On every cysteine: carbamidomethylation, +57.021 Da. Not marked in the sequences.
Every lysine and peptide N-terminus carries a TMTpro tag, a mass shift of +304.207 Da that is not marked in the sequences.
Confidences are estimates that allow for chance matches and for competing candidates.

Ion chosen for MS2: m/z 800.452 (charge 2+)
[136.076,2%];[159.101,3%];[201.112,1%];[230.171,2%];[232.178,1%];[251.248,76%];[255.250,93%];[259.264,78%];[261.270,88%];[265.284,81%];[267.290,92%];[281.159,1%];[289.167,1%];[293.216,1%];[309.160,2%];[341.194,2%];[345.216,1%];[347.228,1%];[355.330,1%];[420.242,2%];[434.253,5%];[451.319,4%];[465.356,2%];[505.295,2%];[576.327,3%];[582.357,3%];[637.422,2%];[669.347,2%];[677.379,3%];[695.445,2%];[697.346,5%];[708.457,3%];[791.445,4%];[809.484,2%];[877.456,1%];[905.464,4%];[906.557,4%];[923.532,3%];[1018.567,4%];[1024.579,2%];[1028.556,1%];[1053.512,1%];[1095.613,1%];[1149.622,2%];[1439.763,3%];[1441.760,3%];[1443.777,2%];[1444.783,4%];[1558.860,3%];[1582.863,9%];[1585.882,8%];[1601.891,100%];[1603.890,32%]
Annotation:
- 451.319: y1+
- 582.357: y2+
- 695.445: y3+
- 809.484: y4+
- 923.532: y5+
- 1024.579: y6+
- 1095.613: y7+
- 434.253: b1+
- 505.295: b2+
- 576.327: b3+
- 677.379: b4+
- 905.464: b6+
- 1149.622: y8-NH3+
- 791.445: precursor-H2O++
Call: EAATNNLMK
Conf.: 90%
PTMs: only the fixed ones; Protein match: Protein phosphatase 2, regulatory subunit A, beta (Ppp2r1b, A0A8C2N0K7); Taxon: Cricetulus griseus; Precursor neutral mass: 1598.889 Da; Residues whose order the peaks leave open: none

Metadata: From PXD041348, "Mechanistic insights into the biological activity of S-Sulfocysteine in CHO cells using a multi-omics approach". The biological source of the sample is Cricetulus griseus. Conditions of this sample: run type: fraction series; strain: CHO-K1 GS; material: cells; extract: tryptic peptides, high pH reversed-phase fraction; fraction: fraction 3. enzyme=trypsin. Tandem mass spectra were obtained on timsTOF Pro.